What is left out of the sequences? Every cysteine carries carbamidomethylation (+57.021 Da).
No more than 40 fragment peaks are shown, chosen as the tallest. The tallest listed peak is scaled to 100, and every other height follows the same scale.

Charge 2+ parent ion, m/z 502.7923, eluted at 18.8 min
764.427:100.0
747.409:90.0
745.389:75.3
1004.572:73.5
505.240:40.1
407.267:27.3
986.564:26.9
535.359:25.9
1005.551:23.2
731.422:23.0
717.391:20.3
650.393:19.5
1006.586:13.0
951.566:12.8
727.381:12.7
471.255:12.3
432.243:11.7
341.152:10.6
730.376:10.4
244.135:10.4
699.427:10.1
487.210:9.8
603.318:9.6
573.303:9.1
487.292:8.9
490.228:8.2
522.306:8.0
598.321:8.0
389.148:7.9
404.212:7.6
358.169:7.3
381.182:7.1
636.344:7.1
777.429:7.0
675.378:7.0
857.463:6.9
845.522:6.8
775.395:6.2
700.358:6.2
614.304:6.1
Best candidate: (fo)-LVNDKFIK, good, 85%
Calculated mass: 1003.5702 Da; Explained intensity: 53%; Backbone bonds with an ion: 5 of 7; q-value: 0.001; Protein: Synaptic vesicle glycoprotein 2B (Sv2b, Q8BG39); Position in protein: 454-461; Species: Mus musculus
Labelled peaks: y3 407.267, internal-NDKF 505.240, y4 535.359, b5 598.321, y5 650.393, a6 717.391, b6-H2O 727.381, b6 745.389, y6-NH3 747.409, y6 764.427

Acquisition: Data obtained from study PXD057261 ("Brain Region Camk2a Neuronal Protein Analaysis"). The sample under study is from Mus musculus. Experimental condition: extract: BONCAT-labelled protein enrichment (DBCO beads). Protease for the digest: trypsin. Recorded on timsTOF Pro.